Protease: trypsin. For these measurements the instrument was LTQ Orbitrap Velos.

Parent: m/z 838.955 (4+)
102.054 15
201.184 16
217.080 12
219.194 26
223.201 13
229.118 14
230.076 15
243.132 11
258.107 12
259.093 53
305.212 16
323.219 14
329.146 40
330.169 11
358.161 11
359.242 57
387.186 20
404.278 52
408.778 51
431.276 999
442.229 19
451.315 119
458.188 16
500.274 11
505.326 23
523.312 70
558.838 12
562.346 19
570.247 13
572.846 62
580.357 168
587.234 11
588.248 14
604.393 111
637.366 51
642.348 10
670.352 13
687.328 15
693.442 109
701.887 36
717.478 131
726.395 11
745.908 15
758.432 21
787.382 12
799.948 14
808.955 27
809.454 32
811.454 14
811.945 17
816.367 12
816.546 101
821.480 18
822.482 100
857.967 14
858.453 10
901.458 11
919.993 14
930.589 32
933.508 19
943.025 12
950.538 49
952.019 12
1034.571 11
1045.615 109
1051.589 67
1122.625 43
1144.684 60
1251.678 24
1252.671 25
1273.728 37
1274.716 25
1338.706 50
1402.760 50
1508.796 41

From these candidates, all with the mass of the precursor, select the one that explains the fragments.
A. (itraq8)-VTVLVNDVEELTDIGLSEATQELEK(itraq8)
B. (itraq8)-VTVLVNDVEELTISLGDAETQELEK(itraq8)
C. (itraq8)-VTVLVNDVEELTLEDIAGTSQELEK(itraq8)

A, which is (itraq8)-VTVLVNDVEELTDIGLSEATQELEK(itraq8). Number of matched b and y ions: 22 for A, 17 for B and 15 for C.

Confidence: confident, 99%
Peak assignments: 451.315 y1; 580.357 y2; 693.442 y3; 822.482 y4; 950.538 y5; 1051.589 y6; 1122.625 y7; 1251.678 y8; 1338.706 y9; 726.395 y10++; 1508.796 y11; 811.454 y12++; 404.278 b1; 505.326 b2; 604.393 b3; 717.478 b4; 816.546 b5; 930.589 b6; 1045.615 b7; 1144.684 b8; 1273.728 b9; 1402.760 b10; 562.346 y2-H2O; 933.508 y5-NH3; 1034.571 y6-NH3; 745.908 y11-H2O++; 217.080 int(TD); 229.118 int(VE); 230.076 int(ND); 243.132 int(EL); 258.107 int(QE); 259.093 int(EE); 329.146 int(VND); 358.161 int(VEE); 387.186 int(TDIG); 442.229 int(LVND); 458.188 int(NDVE); 102.054 E immonium; 305.212 cleaved tag; 1252.671 y8 isotope